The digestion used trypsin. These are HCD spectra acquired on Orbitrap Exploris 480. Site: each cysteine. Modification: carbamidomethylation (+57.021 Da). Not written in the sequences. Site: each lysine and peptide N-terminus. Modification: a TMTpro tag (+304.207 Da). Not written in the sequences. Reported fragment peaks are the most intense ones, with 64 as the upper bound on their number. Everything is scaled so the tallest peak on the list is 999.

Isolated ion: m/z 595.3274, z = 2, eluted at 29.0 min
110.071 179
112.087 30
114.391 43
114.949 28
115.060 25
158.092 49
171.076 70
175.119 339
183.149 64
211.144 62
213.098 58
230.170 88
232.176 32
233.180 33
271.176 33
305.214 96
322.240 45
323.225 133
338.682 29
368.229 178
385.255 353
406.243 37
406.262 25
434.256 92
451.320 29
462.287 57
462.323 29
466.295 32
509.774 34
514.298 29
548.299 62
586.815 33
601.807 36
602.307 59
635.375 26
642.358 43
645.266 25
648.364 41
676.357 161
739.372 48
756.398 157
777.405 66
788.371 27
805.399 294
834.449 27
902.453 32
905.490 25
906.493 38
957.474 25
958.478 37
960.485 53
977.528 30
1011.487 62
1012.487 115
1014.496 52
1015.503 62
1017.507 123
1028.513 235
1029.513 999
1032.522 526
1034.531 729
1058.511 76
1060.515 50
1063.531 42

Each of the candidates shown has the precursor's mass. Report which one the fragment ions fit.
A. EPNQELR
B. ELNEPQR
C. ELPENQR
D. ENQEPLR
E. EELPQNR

D - ENQEPLR.

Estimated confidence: 99%
Interpreted peaks:
R-17 immonium 112.087
y1-17 158.092
y1 175.119
y2-17 271.176
cleaved tag 305.214
y3-17 368.229
y3 385.255
a1 406.262
b1 434.256
y4 514.298
b2 548.299
precursor-17^2 586.815
y5 642.358
a3 648.364
b3 676.357
y6-17 739.372
y6 756.398
a4 777.405
b4-17 788.371
b4 805.399
b5 902.453